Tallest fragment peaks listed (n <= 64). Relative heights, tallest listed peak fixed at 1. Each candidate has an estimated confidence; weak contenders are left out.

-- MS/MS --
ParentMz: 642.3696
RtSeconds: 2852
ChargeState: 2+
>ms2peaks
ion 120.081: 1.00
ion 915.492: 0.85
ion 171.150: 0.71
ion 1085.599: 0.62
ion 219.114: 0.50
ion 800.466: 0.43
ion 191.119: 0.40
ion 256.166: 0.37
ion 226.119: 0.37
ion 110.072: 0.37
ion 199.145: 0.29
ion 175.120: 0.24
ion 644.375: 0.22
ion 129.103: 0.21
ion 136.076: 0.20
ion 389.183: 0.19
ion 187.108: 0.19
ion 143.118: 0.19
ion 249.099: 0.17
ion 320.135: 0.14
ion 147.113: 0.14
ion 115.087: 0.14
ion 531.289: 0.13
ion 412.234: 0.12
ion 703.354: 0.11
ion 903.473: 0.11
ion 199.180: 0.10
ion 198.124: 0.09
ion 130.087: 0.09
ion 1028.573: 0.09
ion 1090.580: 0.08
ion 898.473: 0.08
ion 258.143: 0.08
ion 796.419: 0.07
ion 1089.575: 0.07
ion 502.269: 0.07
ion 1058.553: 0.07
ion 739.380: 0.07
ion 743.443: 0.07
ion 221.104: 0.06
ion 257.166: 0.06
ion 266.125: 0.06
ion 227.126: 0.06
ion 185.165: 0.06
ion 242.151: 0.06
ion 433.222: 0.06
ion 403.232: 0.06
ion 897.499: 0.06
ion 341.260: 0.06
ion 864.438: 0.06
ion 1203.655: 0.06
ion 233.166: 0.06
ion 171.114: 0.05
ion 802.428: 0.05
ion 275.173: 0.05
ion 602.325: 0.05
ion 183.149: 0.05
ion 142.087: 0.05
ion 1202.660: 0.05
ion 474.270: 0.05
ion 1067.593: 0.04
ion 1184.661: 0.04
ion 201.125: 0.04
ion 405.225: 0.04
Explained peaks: y1 +R (175.120); y3 +VE (403.232); y4 +Q (531.289); y5 +L (644.375); y6 +V (743.443); y7 +G (800.466); y8 +N[+0.9840] (915.492); y9 +L (1028.573); y10 +G (1085.599); y11 +V (1184.661); b2 +VV (199.145); b3 +G (256.166); y8-NH3 (898.473); y10-H2O (1067.593); a2 (171.150)
First choice: VVGLN[+0.9840]GVLQVER
Assignment confidence: very strong
Modified residues: deamidation on N5
Molecular formula: C56H98N16O18
Monoisotopic mass: 1282.7245 Da
Precursor mass error: +0.1 ppm
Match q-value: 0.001
Observed mass: 1282.725 Da

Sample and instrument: The peptides come from proteins digested with trypsin. For these spectra the fragmentation method was HCD.